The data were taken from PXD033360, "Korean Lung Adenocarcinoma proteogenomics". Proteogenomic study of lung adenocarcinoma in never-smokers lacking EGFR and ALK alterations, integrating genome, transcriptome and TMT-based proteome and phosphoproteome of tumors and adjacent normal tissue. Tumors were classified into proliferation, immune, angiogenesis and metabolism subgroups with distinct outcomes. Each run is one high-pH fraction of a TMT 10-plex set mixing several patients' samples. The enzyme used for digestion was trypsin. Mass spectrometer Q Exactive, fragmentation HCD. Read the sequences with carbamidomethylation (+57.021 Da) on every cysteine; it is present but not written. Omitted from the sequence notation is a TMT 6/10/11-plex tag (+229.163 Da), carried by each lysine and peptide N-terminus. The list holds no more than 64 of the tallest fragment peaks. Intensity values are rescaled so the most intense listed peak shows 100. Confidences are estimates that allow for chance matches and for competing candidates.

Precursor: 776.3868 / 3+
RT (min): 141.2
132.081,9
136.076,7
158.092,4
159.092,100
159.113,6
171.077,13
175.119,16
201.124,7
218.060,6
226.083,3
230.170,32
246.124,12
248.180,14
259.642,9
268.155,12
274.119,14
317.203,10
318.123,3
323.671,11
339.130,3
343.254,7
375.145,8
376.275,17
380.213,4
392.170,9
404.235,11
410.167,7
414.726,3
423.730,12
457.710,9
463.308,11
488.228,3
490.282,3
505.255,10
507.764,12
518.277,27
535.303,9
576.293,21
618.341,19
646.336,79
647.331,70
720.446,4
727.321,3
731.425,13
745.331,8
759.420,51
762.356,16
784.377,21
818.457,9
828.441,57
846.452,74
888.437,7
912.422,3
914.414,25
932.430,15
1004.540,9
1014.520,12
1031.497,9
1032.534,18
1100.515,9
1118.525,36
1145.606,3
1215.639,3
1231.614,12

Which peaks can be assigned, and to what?
mz,ion
175.119,y1 +R
392.170,y3 +GC
505.255,y4 +L
576.293,y5 +A
647.331,y6 +A
762.356,y7 +D
317.203,b1 +S
404.235,b2 +S
518.277,b3 +N
646.336,b4 +Q
759.420,b5 +L
846.452,b6 +S
1032.534,b7 +W
1145.606,b8 +L
158.092,y1-NH3
318.123,y2-NH3
375.145,y3-NH3
488.228,y4-NH3
745.331,y7-NH3
932.430,y9-CH4SO
1031.497,y10-CH4SO
1118.525,y11-CH4SO
1231.614,y12-CH4SO
828.441,b6-H2O
1014.520,b7-H2O
490.282,a3
618.341,a4
731.425,a5
818.457,a6
1004.540,a7
201.124,internal LS
218.060,internal GC
246.124,internal SW-CO
274.119,internal SW
159.092,Imm-W
230.170,intact tag

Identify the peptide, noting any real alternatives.
SSNQLSWLSVSM(ox)DAALGCR (confidence 90%)